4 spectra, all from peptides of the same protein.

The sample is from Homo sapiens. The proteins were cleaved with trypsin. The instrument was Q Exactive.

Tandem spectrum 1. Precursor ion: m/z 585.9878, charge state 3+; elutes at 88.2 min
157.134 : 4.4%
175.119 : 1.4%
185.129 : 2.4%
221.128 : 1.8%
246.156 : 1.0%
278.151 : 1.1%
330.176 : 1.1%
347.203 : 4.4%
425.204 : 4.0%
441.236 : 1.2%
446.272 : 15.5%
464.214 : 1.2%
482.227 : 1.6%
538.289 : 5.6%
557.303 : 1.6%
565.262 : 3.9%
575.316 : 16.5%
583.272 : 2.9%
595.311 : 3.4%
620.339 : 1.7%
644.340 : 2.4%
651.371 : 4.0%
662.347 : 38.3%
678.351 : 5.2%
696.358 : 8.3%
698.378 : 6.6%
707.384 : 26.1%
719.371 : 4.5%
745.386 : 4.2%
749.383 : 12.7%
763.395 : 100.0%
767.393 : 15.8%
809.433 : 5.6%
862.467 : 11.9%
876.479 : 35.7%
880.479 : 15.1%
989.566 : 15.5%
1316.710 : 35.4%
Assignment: AITGPPTELITSEVTAR - 99%
Peak labels: [(157.13, "a2"), (175.12, "y1"), (185.13, "b2"), (246.16, "y2"), (330.18, "y3-NH3"), (347.20, "y3"), (425.20, "int(PPTE)"), (441.24, "int(PTEL)"), (446.27, "y4"), (538.29, "int(PPTEL)"), (557.30, "y5-H2O"), (575.32, "y5"), (620.34, "b7-H2O"), (644.34, "y6-H2O"), (651.37, "int(PPTELI)"), (662.35, "y6"), (698.38, "y13-H2O²⁺"), (707.38, "y13²⁺"), (745.39, "y7-H2O"), (749.38, "b8-H2O"), (763.40, "y7"), (767.39, "b8"), (862.47, "b9-H2O"), (876.48, "y8"), (880.48, "b9"), (989.57, "y9"), (1316.71, "y12")]

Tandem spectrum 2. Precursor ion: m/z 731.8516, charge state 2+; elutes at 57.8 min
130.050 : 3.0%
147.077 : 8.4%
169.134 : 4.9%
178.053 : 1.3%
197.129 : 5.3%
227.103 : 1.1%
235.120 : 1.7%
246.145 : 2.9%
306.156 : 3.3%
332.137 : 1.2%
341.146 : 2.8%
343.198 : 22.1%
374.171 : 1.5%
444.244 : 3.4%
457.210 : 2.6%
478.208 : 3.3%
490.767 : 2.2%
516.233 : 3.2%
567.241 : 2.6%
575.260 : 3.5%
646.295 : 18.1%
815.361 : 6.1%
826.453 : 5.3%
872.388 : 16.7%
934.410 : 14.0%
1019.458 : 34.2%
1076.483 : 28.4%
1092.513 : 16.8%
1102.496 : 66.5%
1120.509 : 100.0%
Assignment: APHPDQPEFTPVQ - 99%
Peak labels: [(130.05, "y1-NH3"), (147.08, "y1"), (169.13, "int(PV-CO)"), (197.13, "int(PV)"), (227.10, "int(PE)"), (235.12, "int(PH)"), (246.15, "y2"), (306.16, "b3"), (341.15, "int(PDQ)"), (343.20, "y3"), (374.17, "int(PEF)"), (444.24, "y4"), (478.21, "int(HPDQ)"), (567.24, "int(PDQPE)"), (575.26, "int(PHPDQ)"), (646.30, "b6"), (872.39, "b8"), (1019.46, "b9"), (1092.51, "a10"), (1102.50, "b10-H2O"), (1120.51, "b10")]

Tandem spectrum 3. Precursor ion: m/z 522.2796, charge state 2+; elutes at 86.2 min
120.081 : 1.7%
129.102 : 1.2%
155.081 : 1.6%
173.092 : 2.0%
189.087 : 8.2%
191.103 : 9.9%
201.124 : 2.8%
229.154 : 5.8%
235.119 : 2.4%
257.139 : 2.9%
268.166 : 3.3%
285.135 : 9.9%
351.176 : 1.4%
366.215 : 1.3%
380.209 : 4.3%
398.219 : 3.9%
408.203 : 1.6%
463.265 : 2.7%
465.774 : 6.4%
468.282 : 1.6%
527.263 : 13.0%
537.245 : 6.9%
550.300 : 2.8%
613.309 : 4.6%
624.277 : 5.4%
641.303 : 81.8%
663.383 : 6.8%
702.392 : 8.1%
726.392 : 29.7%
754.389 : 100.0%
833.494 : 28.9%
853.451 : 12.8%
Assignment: HFLENLVTA - 99%
Peak labels: [(120.08, "F immonium"), (173.09, "y2-H2O"), (191.10, "y2"), (201.12, "int(VT)"), (257.14, "a2"), (285.14, "b2"), (380.21, "b3-H2O"), (398.22, "b3"), (527.26, "b4"), (613.31, "a5"), (624.28, "b5-NH3"), (641.30, "b5"), (726.39, "a6"), (754.39, "b6"), (853.45, "b7")]

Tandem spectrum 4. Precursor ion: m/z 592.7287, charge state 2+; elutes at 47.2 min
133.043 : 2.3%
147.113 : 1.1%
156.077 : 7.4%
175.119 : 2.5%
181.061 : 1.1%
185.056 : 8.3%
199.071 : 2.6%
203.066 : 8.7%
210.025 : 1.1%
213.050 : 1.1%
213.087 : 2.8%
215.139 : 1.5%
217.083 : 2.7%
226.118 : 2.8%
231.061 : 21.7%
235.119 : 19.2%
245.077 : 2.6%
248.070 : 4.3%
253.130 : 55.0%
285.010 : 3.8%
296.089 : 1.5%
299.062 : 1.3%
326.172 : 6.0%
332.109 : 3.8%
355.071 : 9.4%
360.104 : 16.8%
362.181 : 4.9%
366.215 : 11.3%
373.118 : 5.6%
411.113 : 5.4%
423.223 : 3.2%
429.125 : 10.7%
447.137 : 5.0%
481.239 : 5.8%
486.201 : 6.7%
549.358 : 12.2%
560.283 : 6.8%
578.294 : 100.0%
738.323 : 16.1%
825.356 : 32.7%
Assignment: DDESC[+57.0215]PDLPH - 99%
Peak labels: [(133.04, "C(cam) immonium"), (156.08, "y1"), (199.07, "int(ES-H2O)"), (203.07, "a2"), (213.05, "b2-H2O"), (213.09, "int(PD)"), (217.08, "int(ES)"), (231.06, "b2"), (235.12, "y2-H2O"), (245.08, "int(DE)"), (248.07, "int(SC[+57.0215])"), (253.13, "y2"), (326.17, "int(PDL)"), (332.11, "a3"), (360.10, "b3"), (366.22, "y3"), (373.12, "int(C[+57.0215]PD)"), (423.22, "int(PDLP)"), (429.13, "b4-H2O"), (447.14, "b4"), (481.24, "y4"), (486.20, "int(C[+57.0215]PDL)"), (560.28, "y5-H2O"), (578.29, "y5"), (738.32, "y6"), (825.36, "y7")]

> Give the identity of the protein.
Collagen alpha-1(XIV) chain (COL14A1, Q05707).